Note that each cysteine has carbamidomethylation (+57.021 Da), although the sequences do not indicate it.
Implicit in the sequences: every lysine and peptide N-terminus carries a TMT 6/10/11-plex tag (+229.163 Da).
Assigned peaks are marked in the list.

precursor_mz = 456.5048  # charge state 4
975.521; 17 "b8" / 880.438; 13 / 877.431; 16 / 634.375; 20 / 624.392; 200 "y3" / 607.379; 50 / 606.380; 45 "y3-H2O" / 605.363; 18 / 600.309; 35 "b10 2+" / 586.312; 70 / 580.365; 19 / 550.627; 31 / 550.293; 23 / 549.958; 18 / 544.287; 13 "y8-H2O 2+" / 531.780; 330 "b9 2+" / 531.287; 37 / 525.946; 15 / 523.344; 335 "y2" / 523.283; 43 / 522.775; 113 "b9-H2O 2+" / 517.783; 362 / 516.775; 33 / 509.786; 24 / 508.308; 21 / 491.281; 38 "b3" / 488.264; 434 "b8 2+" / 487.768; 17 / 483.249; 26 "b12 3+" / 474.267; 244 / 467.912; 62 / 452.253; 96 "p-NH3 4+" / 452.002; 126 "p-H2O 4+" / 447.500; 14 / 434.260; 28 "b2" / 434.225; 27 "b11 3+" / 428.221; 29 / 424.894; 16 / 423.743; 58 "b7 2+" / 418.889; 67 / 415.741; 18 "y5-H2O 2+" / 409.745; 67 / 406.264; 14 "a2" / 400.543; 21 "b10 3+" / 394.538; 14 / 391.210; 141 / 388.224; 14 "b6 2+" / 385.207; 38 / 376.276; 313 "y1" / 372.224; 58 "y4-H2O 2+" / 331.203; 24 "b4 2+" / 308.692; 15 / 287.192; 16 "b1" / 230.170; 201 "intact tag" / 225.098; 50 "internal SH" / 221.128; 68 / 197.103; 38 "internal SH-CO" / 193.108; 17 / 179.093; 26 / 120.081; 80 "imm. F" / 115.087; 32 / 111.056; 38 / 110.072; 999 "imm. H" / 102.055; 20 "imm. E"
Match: GFGR(+14.02)GGAESHTFK
Estimated probability: 90%
Lower-ranked matches: none found
Calculated mass: 1821.9892 Da
Precursor error: +0.5 ppm
Share of listed intensity explained: 69%
Stretches of unproven order: none

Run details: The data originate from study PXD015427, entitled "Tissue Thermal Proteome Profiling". Source species: Rattus norvegicus. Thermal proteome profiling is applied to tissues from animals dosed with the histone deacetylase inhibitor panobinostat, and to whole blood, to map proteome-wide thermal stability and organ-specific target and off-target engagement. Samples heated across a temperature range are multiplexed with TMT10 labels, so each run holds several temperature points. The digestion used trypsin. Note that the data were acquired on Q Exactive with HCD fragmentation.